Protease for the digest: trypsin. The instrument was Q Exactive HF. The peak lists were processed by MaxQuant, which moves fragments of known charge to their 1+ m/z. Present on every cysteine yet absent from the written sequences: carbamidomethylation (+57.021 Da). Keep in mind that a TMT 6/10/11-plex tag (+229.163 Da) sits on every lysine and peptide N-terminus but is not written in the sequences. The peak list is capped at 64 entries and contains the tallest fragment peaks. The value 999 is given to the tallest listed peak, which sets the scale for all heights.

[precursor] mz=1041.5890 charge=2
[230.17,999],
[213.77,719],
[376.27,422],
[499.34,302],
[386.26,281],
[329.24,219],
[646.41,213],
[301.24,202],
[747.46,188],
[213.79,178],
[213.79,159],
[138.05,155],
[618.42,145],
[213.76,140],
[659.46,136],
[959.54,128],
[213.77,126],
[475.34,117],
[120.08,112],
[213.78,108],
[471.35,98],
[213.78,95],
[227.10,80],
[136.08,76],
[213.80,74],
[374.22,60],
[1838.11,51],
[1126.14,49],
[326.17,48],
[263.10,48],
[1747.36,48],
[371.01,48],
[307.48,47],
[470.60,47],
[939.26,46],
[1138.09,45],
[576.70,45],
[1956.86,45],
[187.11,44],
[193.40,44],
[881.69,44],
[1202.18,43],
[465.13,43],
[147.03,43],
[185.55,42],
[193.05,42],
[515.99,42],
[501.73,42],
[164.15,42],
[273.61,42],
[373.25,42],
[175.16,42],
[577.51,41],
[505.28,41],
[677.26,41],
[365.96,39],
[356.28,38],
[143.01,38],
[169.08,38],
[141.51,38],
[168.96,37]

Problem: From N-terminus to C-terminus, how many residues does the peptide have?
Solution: Residues: 15.

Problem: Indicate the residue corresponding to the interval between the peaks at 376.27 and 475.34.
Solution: The difference is 99.07, which corresponds to valine (V), residue mass 99.07.

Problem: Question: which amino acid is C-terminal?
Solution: It is lysine (K).

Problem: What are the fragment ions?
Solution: 376.27 y(1) | 475.34 y(2) | 659.46 y(4) | 329.24 b(1) | 386.26 b(2) | 499.34 b(3) | 646.41 b(4) | 747.46 b(5) | 959.54 b(7) | 301.24 a(1) | 471.35 a(3) | 618.42 a(4) | 677.26 internal-PDMAFD | 120.08 immonium F | 230.17 intact tag

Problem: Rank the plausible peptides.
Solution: VGLFTPDMAFDAIVK, 99%

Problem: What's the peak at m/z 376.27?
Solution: The identity of the m/z 376.27 peak is y(1): the last residue (K), charge 1+.